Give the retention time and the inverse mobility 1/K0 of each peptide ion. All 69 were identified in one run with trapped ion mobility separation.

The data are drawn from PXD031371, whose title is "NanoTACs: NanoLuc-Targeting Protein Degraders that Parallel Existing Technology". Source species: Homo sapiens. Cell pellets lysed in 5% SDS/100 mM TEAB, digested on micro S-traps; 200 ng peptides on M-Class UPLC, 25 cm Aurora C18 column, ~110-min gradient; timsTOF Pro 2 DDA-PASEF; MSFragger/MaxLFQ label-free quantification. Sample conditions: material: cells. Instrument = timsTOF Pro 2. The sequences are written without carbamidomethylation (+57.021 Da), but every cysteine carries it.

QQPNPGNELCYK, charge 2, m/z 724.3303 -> 1/K0 0.947, RT 48.0 min
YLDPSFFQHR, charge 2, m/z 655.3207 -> 1/K0 0.942, RT 69.4 min
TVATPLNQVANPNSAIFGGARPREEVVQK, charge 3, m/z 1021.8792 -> 1/K0 1.064, RT 79.8 min
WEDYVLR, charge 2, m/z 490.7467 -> 1/K0 0.830, RT 67.1 min
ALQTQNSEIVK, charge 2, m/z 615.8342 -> 1/K0 0.907, RT 40.4 min
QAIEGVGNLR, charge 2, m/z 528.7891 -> 1/K0 0.842, RT 50.6 min
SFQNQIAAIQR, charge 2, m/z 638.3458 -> 1/K0 0.907, RT 61.5 min
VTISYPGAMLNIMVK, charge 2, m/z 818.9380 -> 1/K0 1.068, RT 101.3 min
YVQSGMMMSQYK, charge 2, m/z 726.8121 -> 1/K0 0.990, RT 57.7 min
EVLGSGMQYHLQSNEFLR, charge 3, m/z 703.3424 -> 1/K0 0.904, RT 84.7 min
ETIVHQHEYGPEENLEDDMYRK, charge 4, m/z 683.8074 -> 1/K0 0.896, RT 61.1 min
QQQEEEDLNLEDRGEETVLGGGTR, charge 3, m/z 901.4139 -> 1/K0 0.976, RT 74.2 min
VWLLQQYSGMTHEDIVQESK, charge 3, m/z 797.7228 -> 1/K0 0.943, RT 92.8 min
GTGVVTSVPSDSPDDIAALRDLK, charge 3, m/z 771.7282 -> 1/K0 0.995, RT 86.9 min
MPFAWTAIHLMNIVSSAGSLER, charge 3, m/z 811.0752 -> 1/K0 0.939, RT 113.6 min
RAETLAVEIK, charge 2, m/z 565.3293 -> 1/K0 0.897, RT 45.2 min
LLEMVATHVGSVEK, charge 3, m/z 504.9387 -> 1/K0 0.787, RT 67.5 min
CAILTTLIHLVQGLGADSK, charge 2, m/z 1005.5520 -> 1/K0 1.230, RT 115.9 min
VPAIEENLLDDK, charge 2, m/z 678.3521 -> 1/K0 0.961, RT 77.8 min
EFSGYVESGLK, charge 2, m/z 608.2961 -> 1/K0 0.905, RT 63.3 min
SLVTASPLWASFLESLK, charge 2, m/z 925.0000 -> 1/K0 1.115, RT 115.3 min
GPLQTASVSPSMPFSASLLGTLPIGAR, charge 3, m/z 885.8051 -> 1/K0 1.135, RT 110.2 min
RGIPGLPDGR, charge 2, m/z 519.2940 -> 1/K0 0.815, RT 48.2 min
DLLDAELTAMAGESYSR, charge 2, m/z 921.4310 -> 1/K0 1.091, RT 104.6 min
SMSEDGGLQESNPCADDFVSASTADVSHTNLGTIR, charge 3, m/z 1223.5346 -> 1/K0 1.080, RT 90.7 min
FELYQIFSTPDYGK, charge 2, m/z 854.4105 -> 1/K0 1.050, RT 103.9 min
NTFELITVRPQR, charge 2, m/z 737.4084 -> 1/K0 1.011, RT 67.5 min
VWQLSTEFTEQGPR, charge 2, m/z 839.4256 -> 1/K0 1.041, RT 86.2 min
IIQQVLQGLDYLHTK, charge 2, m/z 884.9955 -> 1/K0 1.165, RT 93.7 min
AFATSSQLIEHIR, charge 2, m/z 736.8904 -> 1/K0 1.044, RT 67.2 min
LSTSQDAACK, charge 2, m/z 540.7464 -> 1/K0 0.825, RT 12.0 min
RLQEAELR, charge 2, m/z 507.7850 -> 1/K0 0.857, RT 33.2 min
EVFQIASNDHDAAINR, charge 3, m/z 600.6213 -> 1/K0 0.825, RT 59.7 min
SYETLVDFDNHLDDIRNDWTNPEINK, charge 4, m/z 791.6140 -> 1/K0 0.946, RT 99.7 min
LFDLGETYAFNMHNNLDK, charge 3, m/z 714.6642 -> 1/K0 0.926, RT 94.4 min
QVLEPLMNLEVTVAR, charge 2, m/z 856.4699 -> 1/K0 1.069, RT 100.9 min
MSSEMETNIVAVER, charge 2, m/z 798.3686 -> 1/K0 1.016, RT 68.7 min
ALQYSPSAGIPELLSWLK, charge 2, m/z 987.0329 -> 1/K0 1.149, RT 113.6 min
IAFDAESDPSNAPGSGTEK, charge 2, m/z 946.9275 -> 1/K0 1.073, RT 56.5 min
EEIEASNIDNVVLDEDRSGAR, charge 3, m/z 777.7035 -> 1/K0 0.961, RT 77.9 min
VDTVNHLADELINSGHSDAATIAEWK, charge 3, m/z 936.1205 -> 1/K0 1.019, RT 98.7 min
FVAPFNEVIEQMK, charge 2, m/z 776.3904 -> 1/K0 1.050, RT 99.1 min
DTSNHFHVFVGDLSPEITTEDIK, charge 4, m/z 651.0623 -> 1/K0 0.906, RT 92.2 min
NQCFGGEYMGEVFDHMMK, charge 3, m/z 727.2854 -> 1/K0 0.960, RT 96.4 min
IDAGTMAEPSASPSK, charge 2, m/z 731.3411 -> 1/K0 0.955, RT 48.0 min
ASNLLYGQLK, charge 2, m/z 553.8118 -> 1/K0 0.875, RT 62.1 min
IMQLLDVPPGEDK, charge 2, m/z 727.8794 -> 1/K0 1.015, RT 81.5 min
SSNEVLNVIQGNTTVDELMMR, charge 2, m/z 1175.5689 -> 1/K0 1.195, RT 104.1 min
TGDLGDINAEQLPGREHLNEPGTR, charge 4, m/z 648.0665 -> 1/K0 0.913, RT 67.7 min
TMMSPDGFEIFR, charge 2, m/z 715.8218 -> 1/K0 0.964, RT 95.4 min
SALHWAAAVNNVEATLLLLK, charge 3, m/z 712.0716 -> 1/K0 0.989, RT 110.4 min
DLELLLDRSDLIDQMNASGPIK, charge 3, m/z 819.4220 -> 1/K0 1.002, RT 105.4 min
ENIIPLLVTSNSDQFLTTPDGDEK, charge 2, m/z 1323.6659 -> 1/K0 1.347, RT 106.5 min
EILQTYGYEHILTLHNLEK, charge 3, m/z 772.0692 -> 1/K0 1.003, RT 90.0 min
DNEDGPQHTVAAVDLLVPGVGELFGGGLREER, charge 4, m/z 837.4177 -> 1/K0 1.036, RT 109.4 min
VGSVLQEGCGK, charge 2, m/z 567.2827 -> 1/K0 0.858, RT 38.9 min
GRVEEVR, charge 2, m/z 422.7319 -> 1/K0 0.771, RT 11.2 min
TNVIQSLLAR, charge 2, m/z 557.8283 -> 1/K0 0.872, RT 88.0 min
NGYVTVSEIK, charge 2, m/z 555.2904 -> 1/K0 0.873, RT 54.1 min
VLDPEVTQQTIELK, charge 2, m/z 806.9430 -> 1/K0 1.055, RT 78.3 min
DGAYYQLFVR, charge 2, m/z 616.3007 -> 1/K0 0.893, RT 88.6 min
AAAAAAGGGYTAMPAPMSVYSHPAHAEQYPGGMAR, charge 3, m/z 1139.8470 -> 1/K0 1.145, RT 75.7 min
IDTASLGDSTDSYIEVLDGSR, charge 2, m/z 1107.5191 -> 1/K0 1.191, RT 97.8 min
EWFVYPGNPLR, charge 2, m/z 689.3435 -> 1/K0 0.950, RT 94.6 min
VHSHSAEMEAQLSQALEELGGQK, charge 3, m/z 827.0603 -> 1/K0 0.950, RT 91.0 min
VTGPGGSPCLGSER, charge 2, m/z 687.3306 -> 1/K0 0.933, RT 43.5 min
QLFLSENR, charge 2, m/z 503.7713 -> 1/K0 0.823, RT 53.1 min
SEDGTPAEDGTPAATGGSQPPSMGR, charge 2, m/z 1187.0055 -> 1/K0 1.171, RT 52.8 min
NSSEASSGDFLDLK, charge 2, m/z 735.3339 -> 1/K0 0.952, RT 70.8 min